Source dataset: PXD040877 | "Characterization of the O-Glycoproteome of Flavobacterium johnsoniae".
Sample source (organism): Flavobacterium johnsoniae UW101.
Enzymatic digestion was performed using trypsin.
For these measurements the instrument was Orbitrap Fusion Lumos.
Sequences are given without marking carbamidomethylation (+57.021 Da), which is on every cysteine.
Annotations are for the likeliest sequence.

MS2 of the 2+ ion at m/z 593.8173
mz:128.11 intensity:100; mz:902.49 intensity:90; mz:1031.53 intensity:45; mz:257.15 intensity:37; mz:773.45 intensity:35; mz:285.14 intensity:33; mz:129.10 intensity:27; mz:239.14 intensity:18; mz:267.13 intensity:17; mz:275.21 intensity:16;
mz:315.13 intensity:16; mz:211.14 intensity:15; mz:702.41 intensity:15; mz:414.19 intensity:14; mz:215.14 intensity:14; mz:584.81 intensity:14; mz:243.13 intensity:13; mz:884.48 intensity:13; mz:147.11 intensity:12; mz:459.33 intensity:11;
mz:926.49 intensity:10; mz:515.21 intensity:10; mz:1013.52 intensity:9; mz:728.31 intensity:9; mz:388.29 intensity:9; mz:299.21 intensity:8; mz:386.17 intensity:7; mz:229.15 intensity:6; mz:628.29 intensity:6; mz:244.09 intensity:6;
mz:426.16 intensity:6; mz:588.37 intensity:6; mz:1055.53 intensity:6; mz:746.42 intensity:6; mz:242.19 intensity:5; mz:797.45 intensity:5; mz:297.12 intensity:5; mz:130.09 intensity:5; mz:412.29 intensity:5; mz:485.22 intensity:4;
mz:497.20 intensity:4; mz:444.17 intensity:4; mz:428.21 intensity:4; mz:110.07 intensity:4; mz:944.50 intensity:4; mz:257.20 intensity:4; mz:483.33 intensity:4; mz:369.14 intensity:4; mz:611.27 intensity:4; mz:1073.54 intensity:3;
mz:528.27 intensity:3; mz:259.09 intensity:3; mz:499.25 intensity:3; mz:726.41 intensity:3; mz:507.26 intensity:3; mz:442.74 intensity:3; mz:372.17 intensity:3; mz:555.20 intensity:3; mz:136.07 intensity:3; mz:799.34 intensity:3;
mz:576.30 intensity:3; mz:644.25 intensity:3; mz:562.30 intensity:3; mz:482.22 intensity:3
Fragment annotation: 128.11 -> a1, 129.10 -> y1-18, 130.09 -> y1-17, 147.11 -> y1, 242.19 -> int. LK, 244.09 -> int. NE, 257.15 -> a2, 257.20 -> y2-18, 259.09 -> int. EE, 267.13 -> b2-18, 275.21 -> y2, 285.14 -> b2, 297.12 -> int. EAN-18, 315.13 -> int. EAN, 386.17 -> int. ANEA, 388.29 -> y3, 414.19 -> b3, 428.21 -> int. NEAL, 442.74 -> y8-18^2, 444.17 -> int. EEAN, 459.33 -> y4, 485.22 -> b4, 507.26 -> y9-18^2, 584.81 -> p-18^2, 588.37 -> y5, 702.41 -> y6, 728.31 -> b6, 773.45 -> y7, 799.34 -> b7, 884.48 -> y8-18, 902.49 -> y8, 1013.52 -> y9-18, 1031.53 -> y9
Candidate sequences:
#1 [Acetyl]-IEEANEALKK, high, 85%
Mods: acetylation on the N-terminus
Theoretical neutral mass: 1185.6241 Da
Explained intensity: 76%
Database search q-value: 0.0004
Neutral mass: 1185.620 Da